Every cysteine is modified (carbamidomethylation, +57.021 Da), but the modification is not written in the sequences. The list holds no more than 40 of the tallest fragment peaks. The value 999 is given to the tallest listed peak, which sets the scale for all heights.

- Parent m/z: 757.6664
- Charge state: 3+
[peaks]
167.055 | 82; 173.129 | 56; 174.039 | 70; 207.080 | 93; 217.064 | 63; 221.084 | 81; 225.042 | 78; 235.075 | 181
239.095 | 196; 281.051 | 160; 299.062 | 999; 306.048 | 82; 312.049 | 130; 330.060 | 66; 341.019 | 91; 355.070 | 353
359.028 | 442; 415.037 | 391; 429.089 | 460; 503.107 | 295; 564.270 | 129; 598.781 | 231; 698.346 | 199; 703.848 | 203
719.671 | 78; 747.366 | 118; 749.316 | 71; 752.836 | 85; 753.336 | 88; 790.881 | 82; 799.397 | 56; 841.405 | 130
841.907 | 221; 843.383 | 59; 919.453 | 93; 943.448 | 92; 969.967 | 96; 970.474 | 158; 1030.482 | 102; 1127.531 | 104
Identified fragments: 698.35 -> y6; 799.40 -> y7 +T; 943.45 -> y9 +GS; 1030.48 -> y10 +S; 1127.53 -> y11 +P; 564.27 -> y11^2+; 752.84 -> y14^2+ +PLS(+79.97); 235.08 -> b2 +M(+15.99)S; 598.78 -> y12-H3PO4^2+; 703.85 -> y14-H3PO4^2+; 747.37 -> y15-H3PO4^2+; 790.88 -> y16-H3PO4^2+; 841.41 -> y17-H3PO4^2+; 919.45 -> y19-H3PO4^2+; 969.97 -> y20-H3PO4^2+; 217.06 -> b2-H2O; 749.32 -> b8-H2O; 207.08 -> a2; 753.34 -> y14^2+ 13C; 841.91 -> y17-H3PO4^2+ 13C; 970.47 -> y20-H3PO4^2+ 13C
Sequences that fit:
1) M(+15.99)STGVTSSPLS(+79.97)PSGSTPEHSTK (very high)
Modified residues: oxidation on M1 and phosphorylation on S11 | Mass error: -0.0 ppm | Intensity explained: 38% | Measured neutral mass: 2269.977 Da

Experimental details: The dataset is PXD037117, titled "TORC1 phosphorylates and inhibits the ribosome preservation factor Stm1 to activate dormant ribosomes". Species listed for the study: Saccharomyces cerevisiae and Homo sapiens. Conditions of this sample: extract: phosphopeptides (Fe(III)-IMAC enrichment). MS/MS acquired on Orbitrap Fusion Lumos.